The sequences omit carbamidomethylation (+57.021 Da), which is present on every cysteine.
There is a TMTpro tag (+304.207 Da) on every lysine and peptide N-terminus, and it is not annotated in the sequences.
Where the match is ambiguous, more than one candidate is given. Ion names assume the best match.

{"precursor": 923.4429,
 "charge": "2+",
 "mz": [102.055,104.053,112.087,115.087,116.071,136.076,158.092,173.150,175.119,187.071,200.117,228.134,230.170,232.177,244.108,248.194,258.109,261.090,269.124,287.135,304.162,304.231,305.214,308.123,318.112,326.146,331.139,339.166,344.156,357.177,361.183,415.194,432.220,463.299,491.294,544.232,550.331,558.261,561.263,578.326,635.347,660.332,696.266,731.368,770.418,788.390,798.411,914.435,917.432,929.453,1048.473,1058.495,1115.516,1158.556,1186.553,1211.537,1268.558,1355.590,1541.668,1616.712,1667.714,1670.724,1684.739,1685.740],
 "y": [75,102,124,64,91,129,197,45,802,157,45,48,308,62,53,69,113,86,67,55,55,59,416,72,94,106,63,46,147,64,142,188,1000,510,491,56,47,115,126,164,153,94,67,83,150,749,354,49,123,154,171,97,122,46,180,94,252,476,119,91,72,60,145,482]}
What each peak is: 175.119 is y1; 304.162 is y2; 361.183 is y3; 432.220 is y4; 561.263 is y5; 660.332 is y6; 731.368 is y7; 788.390 is y8; 917.432 is y9; 1048.473 is y10; 1211.537 is y11; 1268.558 is y12; 1355.590 is y13; 491.294 is b1; 578.326 is b2; 635.347 is b3; 798.411 is b4; 929.453 is b5; 1058.495 is b6; 1115.516 is b7; 1186.553 is b8; 158.092 is y1-17; 287.135 is y2-17; 344.156 is y3-17; 415.194 is y4-17; 544.232 is y5-17; 463.299 is a1; 550.331 is a2; 770.418 is a4; 1158.556 is a8; 914.435 is precursor-18(2+); 187.071 is EG internal; 228.134 is GAV internal; 258.109 is EGA internal; 261.090 is ME internal; 308.123 is SGY internal; 318.112 is MEG internal; 357.177 is EGAV internal; 102.055 is imm E; 104.053 is imm M; 112.087 is imm R-17; 136.076 is imm Y; 305.214 is intact tag
Peptide matches:
1. WSGYMEGAVEAGER | 99%
Modified residues: only the fixed ones; Formula: C74[13C]7H121N19[15N]2O26S; Explained intensity: 80%; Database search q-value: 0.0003; Neutral mass: 1844.871 Da; Residues whose order the peaks leave open: none

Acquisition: This one is from Homo sapiens. Sample conditions: strain: HepaRG. The protein sample was treated with trypsin for digestion.